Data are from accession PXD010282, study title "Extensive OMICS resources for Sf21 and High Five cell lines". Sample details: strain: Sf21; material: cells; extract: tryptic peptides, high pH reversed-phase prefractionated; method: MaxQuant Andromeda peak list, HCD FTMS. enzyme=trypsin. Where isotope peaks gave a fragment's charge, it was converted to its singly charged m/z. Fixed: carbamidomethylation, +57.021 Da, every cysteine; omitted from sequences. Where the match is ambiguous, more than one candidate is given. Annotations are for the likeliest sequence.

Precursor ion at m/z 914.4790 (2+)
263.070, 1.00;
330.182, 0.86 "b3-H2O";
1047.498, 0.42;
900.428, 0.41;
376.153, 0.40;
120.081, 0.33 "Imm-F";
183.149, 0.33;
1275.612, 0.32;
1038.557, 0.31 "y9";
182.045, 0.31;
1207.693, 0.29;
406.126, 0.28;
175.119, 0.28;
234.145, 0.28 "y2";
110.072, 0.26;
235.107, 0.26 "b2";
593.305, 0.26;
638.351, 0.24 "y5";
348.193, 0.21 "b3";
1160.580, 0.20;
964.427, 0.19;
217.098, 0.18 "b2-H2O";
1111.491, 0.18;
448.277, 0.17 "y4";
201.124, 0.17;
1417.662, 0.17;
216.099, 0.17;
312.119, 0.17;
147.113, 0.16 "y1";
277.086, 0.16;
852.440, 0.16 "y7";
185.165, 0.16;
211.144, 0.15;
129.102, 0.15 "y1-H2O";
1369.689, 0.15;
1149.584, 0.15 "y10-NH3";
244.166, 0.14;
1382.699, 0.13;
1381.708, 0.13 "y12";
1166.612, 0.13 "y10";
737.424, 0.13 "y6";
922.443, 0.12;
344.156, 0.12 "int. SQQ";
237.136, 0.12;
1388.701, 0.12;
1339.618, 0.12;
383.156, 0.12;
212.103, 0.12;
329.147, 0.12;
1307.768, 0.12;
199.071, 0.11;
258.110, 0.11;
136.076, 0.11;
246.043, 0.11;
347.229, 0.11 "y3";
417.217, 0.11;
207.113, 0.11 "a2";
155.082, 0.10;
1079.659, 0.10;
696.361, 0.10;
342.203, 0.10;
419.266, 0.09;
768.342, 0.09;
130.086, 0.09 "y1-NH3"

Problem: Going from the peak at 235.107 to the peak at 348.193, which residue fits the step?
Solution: The gap equals 113.086 and corresponds to leucine or isoleucine (L/I), which has a residue mass of 113.084.

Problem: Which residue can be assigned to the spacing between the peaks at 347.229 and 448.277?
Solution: They sit 101.048 apart, and that matches threonine (T) (residue mass 101.048).

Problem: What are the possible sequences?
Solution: FSLVSQQSVDVW(kyn)TISK
How sure: strong

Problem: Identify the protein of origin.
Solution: P21-activated protein kinase-interacting protein 1-like (LOC118272818, A0A9R0D9D6, Spodoptera frugiperda), residues 181 to 196 (not unique: other genes encoding it, 1).

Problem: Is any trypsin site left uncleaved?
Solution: Missed sites: 0.

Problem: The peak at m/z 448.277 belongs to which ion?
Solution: m/z: 448.277 | Ion: y4 | Description: the last 4 residues (TISK), charge 1+

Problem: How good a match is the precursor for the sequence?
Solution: Expected m/z 914.4780; deviation +1.1 ppm.